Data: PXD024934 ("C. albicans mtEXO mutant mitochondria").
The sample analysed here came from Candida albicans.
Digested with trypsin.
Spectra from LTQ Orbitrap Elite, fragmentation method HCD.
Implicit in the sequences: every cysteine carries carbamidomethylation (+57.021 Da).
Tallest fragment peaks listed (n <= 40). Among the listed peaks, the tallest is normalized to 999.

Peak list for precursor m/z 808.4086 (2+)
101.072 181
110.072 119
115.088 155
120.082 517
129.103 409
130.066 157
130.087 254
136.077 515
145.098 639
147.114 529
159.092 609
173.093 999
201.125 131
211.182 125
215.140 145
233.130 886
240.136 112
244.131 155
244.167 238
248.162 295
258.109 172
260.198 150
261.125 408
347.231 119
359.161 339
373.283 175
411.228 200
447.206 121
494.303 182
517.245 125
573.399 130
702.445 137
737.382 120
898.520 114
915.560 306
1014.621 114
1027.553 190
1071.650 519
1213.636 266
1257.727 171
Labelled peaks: 101.07 (immonium Q); 115.09 (a2); 120.08 (immonium F); 129.10 (y1-H2O); 130.09 (y1-NH3); 136.08 (immonium Y); 147.11 (y1); 159.09 (immonium W); 240.14 (b3); 248.16 (y2); 347.23 (y3); 447.21 (internal-PYW); 494.30 (y4); 737.38 (y11++); 1027.55 (y8); 1213.64 (y9)
Top candidate: AAPYWEQYLFVTK
Estimated probability: 90%
Mods: none
Chemical formula: C80H110N16O20
Calculated mass: 1614.8082 Da
Mass error: -3.5 ppm
Matched intensity: 41%
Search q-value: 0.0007
Observed mass: 1614.803 Da
Specificity: one end was not made by the enzyme